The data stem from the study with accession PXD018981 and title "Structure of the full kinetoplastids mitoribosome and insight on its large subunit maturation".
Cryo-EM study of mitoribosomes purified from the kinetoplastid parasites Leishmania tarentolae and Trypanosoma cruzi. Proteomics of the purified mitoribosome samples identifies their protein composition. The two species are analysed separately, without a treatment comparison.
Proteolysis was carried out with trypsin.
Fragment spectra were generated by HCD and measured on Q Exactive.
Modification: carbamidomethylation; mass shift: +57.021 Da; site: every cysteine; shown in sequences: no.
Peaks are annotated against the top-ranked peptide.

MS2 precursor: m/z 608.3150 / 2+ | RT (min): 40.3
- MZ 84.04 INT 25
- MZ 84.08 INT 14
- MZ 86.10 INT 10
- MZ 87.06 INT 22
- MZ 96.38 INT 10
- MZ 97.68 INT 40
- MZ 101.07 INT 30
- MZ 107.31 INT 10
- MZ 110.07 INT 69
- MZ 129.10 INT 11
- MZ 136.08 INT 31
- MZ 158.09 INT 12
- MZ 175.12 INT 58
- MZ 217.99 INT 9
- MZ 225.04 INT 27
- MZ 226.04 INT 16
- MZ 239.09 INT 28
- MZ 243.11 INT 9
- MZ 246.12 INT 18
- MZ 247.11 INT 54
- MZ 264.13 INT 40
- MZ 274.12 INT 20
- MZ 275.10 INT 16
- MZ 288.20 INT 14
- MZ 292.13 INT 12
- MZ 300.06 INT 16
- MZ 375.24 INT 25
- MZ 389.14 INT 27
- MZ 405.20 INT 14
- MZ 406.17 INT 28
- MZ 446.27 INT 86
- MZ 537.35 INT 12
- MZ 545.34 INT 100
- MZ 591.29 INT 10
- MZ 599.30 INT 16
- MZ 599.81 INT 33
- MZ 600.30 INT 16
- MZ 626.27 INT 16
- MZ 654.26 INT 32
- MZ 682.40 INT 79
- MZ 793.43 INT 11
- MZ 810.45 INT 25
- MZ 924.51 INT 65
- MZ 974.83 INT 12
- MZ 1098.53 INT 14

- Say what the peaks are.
  545.34 [y5] | 446.27 [y4] | 682.40 [y6] | 110.07 [immonium H] | 924.51 [y8] | 175.12 [y1] | 264.13 [a2] | 599.81 [prec-NH3^2] | 654.26 [b5-NH3] | 136.08 [immonium Y] | 101.07 [a1] | 406.17 [b3] | 389.14 [b3-NH3] | 84.04 [immonium Q-NH3] | 375.24 [y3] | 810.45 [y7] | 87.06 [immonium N] | 274.12 [b2-H2O] | 275.10 [b2-NH3] | 599.30 [prec-H2O^2] | 288.20 [y2] | 292.13 [b2] | 158.09 [y1-NH3] | 793.43 [y7-NH3] | 86.10 [immonium L/I] | 243.11 [int. NQ]

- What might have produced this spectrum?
  QYNQHVASLR - 0.99

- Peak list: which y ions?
  y1, y2, y3, y4, y5, y6, y7 and y8.

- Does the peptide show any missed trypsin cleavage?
  The peptide contains none.

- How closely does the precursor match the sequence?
  Compared with the calculated m/z (608.3151), the error amounts to -0.1 ppm.

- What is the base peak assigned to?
  Peak at m/z 545.34, assigned y5: the last 5 residues (VASLR), charge 1+.